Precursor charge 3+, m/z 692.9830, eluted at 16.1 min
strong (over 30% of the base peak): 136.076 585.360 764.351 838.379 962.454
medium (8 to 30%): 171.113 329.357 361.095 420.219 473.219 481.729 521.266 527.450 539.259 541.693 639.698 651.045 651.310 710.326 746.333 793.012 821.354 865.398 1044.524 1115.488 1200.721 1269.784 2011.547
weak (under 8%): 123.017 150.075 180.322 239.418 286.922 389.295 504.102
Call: NTVHSNGQYNPTNETSGTR
Reliability: strong, 90%
PTMs: none
Calculated monoisotopic mass: 2075.9257 Da
Source protein: Bud site selection protein 9 (BUD9, P53226)
Measured neutral mass: 2075.927 Da
Order taken from the database: N1-S5, N6-G7, Y9-N10, N13-E14, S16-R19
Assignments:
* 962.454 = y(9)
* 838.379 = b(8)
* 136.076 = immonium Y
* 764.351 = y(7)
* 420.219 = y(4)
* 521.266 = y(5)
* 865.398 = y(8)
* 1115.488 = b(10)
* 473.219 = y(9)-NH3(2+)
* 481.729 = y(9)(2+)
* 821.354 = b(8)-NH3
* 746.333 = y(7)-H2O
* 539.259 = b(5)
* 710.326 = b(7)

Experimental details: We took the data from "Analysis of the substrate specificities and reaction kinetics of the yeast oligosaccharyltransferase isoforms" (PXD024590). Derived from Saccharomyces cerevisiae. Conditions of this sample: strain: BY4742 derivative; material: purified oligosaccharyltransferase complex; genotype: OST3 complex only (ost6 deletion, OST3 overexpression, OST4-1D4 tag); extract: tryptic peptides, EndoH deglycosylated. For digestion, trypsin was used. The mass spectrometer used was Q Exactive, with HCD as the fragmentation method.